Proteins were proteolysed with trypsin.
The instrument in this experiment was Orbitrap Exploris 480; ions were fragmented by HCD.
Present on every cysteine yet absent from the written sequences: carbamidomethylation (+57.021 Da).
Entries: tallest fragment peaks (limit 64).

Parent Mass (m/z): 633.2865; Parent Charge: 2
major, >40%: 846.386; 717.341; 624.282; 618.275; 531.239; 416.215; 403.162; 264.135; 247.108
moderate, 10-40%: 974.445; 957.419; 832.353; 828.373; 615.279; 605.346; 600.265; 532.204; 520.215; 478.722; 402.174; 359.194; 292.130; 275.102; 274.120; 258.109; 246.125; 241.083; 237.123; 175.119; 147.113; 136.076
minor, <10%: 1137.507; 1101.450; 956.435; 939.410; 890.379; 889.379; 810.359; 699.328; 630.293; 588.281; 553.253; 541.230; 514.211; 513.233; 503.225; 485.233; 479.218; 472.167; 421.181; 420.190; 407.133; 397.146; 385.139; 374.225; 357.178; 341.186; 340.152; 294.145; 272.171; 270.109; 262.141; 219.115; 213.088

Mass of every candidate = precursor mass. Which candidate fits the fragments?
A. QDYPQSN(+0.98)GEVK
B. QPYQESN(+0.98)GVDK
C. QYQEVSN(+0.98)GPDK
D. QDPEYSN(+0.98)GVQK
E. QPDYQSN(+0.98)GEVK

Candidate C: QYQEVSN(+0.98)GPDK.

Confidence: 99%
Peak assignments: 136.08 immonium Y, 147.11 y1, 213.09 int PD, 258.11 int QE, 262.14 y2, 264.14 a2, 270.11 int N(+0.98)GP, 274.12 b2-H2O, 275.10 b2-NH3, 292.13 b2, 341.19 y3-H2O, 357.18 int QEV, 359.19 y3, 385.14 int N(+0.98)GPD, 402.17 b3-H2O, 403.16 b3-NH3, 416.22 y4, 420.19 b3, 478.72 y9-H2O 2+, 479.22 y9-NH3 2+, 513.23 y5-H2O, 514.21 y5-NH3, 531.24 y5, 532.20 b4-NH3, 600.27 y6-H2O, 618.28 y6, 624.28 precursor-H2O 2+, 630.29 b5-H2O, 699.33 y7-H2O, 717.34 y7, 828.37 y8-H2O, 832.35 b7-H2O, 846.39 y8, 889.38 b8-H2O, 890.38 b8-H2O 13C, 956.44 y9-H2O, 957.42 y9-NH3, 974.45 y9, 1101.45 b10-H2O, 1137.51 y10